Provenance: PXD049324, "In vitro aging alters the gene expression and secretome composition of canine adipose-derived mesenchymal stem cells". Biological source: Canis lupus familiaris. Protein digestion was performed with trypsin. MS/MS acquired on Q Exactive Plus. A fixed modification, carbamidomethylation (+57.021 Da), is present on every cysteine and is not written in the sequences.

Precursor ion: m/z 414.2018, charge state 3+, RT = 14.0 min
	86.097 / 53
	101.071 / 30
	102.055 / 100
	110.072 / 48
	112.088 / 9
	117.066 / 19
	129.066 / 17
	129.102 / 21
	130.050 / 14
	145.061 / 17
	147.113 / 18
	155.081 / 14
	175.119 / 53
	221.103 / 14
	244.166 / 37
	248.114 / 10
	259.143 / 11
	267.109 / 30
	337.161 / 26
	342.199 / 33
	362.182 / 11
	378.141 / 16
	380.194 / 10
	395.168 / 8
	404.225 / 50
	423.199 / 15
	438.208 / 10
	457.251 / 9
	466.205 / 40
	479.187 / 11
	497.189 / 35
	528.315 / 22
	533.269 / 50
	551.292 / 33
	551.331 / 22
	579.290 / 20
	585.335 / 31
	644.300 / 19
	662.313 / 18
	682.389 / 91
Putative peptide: AQHELEEQTR
How sure: 99%
PTMs: none
Precursor mass error: -0.6 ppm
Cleavages seen: 6 of 9
Taxon: Canis lupus
Order not fixed by the main ion series: A1-H3, Q8-T9
Labelled peaks: 175.119 [y1 +R], 404.225 [y3 +QT], 533.269 [y4 +E], 662.313 [y5 +E], 337.161 [b3 +AQH], 466.205 [b4 +E], 579.290 [b5 +L], 259.143 [y2-NH3], 644.300 [y5-H2O], 438.208 [a4], 551.292 [a5], 362.182 [HEL-H2O internal], 380.194 [HEL internal], 395.168 [QHE internal], 86.097 [immonium L/I], 101.071 [immonium Q], 102.055 [immonium E], 110.072 [immonium H], 112.088 [immonium R-NH3]